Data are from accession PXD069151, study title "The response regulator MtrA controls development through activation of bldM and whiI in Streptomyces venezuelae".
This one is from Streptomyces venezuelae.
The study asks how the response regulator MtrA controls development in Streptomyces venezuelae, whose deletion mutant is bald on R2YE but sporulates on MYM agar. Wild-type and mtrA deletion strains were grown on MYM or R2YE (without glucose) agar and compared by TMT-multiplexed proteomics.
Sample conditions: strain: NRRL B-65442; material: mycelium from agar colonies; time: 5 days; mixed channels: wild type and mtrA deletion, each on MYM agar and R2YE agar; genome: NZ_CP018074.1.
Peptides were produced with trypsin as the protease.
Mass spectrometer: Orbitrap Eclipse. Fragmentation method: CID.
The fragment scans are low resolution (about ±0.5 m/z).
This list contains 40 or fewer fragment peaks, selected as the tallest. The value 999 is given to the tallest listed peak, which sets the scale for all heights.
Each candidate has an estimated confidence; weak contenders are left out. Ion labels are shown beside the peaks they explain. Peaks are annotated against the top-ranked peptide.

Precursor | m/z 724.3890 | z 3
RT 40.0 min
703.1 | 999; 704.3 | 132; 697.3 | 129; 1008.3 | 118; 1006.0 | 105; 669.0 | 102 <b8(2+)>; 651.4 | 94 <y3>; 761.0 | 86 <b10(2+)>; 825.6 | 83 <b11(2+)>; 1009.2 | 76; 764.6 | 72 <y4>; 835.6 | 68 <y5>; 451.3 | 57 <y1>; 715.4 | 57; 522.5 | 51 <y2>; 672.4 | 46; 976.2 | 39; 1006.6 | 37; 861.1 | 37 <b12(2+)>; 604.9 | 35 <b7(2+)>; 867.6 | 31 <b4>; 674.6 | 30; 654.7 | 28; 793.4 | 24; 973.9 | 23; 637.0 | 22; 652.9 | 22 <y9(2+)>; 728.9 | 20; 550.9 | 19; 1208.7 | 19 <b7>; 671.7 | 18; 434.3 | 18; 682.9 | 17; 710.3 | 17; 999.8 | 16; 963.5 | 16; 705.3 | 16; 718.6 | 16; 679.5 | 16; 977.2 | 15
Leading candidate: (tmtpro)-RYNEGM(ox)HQAIEAK(tmtpro)
Match probability: 0.99
PTMs: a TMTpro tag on the N-terminus, oxidation on M6 and a TMTpro tag on K13
Chemical formula: C81[13C]14H153N23[15N]4O28S
Calculated monoisotopic mass: 2170.1450 Da
Intensity explained: 27%
Bonds covered: 7 of 12
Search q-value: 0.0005
Protein match: Protein translocase subunit SecA (secA, A0A5P2CGK8)